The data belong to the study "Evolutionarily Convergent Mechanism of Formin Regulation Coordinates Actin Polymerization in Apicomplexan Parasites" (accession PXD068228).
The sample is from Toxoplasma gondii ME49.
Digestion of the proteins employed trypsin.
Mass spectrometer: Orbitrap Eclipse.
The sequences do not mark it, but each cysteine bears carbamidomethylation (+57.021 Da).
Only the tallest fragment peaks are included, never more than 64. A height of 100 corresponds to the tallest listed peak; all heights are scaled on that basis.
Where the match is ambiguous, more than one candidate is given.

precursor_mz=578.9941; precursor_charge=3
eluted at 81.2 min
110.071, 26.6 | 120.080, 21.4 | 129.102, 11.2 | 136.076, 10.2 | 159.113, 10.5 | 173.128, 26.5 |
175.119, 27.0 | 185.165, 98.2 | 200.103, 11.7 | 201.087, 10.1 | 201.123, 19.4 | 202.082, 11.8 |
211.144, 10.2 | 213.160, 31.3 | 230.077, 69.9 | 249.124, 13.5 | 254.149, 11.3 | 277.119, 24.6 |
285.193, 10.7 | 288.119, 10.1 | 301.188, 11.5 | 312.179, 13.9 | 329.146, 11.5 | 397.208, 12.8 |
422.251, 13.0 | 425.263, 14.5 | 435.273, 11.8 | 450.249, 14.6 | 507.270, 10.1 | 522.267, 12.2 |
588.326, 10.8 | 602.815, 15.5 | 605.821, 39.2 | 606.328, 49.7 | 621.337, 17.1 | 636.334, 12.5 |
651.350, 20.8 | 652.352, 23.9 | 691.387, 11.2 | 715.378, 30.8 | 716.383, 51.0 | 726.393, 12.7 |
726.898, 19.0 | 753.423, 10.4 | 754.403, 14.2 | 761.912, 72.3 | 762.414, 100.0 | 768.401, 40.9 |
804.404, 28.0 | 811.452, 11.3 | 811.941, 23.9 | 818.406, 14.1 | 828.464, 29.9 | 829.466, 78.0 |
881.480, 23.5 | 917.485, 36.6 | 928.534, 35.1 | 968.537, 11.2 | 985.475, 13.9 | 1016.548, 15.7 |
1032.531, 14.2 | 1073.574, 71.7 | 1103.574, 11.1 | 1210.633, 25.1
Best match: LVAAGLHGVISEWNLR 99%
Mods: none; Elemental formula: C79H127N23O21; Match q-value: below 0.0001; Protein match: WD domain, G-beta repeat-containing protein (TGME49_228100, S8EXY8); Residues: 123-138; Protein's organism: Toxoplasma gondii
Peak identities:
110.071, 26.6 imm H | 120.080, 21.4 ? | 129.102, 11.2 ? | 136.076, 10.2 ? | 159.113, 10.5 ? | 173.128, 26.5 ? |
175.119, 27.0 y1 | 185.165, 98.2 a2 | 200.103, 11.7 AAG internal | 201.087, 10.1 ? | 201.123, 19.4 ? | 202.082, 11.8 ? |
211.144, 10.2 ? | 213.160, 31.3 b2 | 230.077, 69.9 ? | 249.124, 13.5 ? | 254.149, 11.3 ? | 277.119, 24.6 ? |
285.193, 10.7 ? | 288.119, 10.1 ? | 301.188, 11.5 ? | 312.179, 13.9 ? | 329.146, 11.5 ? | 397.208, 12.8 ? |
422.251, 13.0 ? | 425.263, 14.5 ? | 435.273, 11.8 ? | 450.249, 14.6 ? | 507.270, 10.1 ? | 522.267, 12.2 ? |
588.326, 10.8 y4 | 602.815, 15.5 ? | 605.821, 39.2 y10^2 | 606.328, 49.7 y10^2+i | 621.337, 17.1 ? | 636.334, 12.5 ? |
651.350, 20.8 ? | 652.352, 23.9 ? | 691.387, 11.2 ? | 715.378, 30.8 b14-H2O^2 | 716.383, 51.0 ? | 726.393, 12.7 y13^2 |
726.898, 19.0 y13^2+i | 753.423, 10.4 ? | 754.403, 14.2 ? | 761.912, 72.3 y14^2 | 762.414, 100.0 y14^2+i | 768.401, 40.9 ? |
804.404, 28.0 y6 | 811.452, 11.3 y15^2 | 811.941, 23.9 ? | 818.406, 14.1 ? | 828.464, 29.9 ? | 829.466, 78.0 ? |
881.480, 23.5 ? | 917.485, 36.6 y7 | 928.534, 35.1 ? | 968.537, 11.2 ? | 985.475, 13.9 ? | 1016.548, 15.7 y8 |
1032.531, 14.2 ? | 1073.574, 71.7 y9 | 1103.574, 11.1 ? | 1210.633, 25.1 y10
Further peaks fit a co-eluting peptide: LSAEMTATLM[Oxidation]M[Oxidation]VLHR/3 at m/z 579.29, with b2 201.123, y2 312.179, y3 425.263, y6 818.406, y8 1032.531, y9 1103.574